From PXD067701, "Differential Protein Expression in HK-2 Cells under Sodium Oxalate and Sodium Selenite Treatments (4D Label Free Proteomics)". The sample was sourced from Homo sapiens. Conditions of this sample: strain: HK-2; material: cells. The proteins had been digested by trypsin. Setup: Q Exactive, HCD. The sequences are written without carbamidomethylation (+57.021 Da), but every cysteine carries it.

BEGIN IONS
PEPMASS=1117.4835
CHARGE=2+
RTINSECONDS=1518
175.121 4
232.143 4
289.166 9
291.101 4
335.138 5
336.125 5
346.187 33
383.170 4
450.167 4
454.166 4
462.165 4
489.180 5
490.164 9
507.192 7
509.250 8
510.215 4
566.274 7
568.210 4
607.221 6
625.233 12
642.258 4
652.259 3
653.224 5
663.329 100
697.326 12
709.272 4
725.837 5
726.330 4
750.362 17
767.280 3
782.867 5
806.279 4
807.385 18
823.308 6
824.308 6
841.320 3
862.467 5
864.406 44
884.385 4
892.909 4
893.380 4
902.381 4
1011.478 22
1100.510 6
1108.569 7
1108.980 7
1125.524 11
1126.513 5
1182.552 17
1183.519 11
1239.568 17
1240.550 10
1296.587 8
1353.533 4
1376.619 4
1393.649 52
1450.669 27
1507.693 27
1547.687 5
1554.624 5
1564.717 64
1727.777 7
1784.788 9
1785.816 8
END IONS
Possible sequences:
- DGYNGYGGGPGGGNFGGSPGYGGGR	almost certain
Modifications: none
Monoisotopic mass: 2232.9209 Da
Mass error: +14.1 ppm
Cleavages seen: 22 of 24
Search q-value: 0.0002
Protein match: Heterogeneous nuclear ribonucleoproteins A2/B1 (HNRNPA2B1, P22626)
Protein positions: 242-266
Measured neutral mass: 2232.952 Da
Residues the ladder does not order: D1-Y3
Peak assignments: 175.121 y1; 232.143 y2; 289.166 y3; 335.138 internal GYN; 336.125 b3; 346.187 y4; 383.170 internal PGGGN; 450.167 b4; 489.180 b5-H2O; 490.164 b5-NH3; 507.192 b5; 509.250 y5; 566.274 y6; 653.224 b6-NH3; 663.329 y7; 697.326 y16²⁺; 709.272 b7-H2O; 725.837 y17²⁺; 750.362 y8; 767.280 b8-NH3; 782.867 y19²⁺; 807.385 y9; 823.308 b9-H2O; 824.308 b9-NH3; 841.320 b9; 864.406 y10; 884.385 y21-NH3²⁺; 892.909 y21²⁺; 1011.478 y11; 1108.980 precursor-NH3²⁺; 1125.524 y12; 1182.552 y13; 1239.568 y14; 1296.587 y15; 1353.533 b15-NH3; 1376.619 y16-NH3; 1393.649 y16; 1450.669 y17; 1507.693 y18; 1547.687 y19-NH3; 1554.624 b18-NH3; 1564.717 y19; 1727.777 y20; 1784.788 y21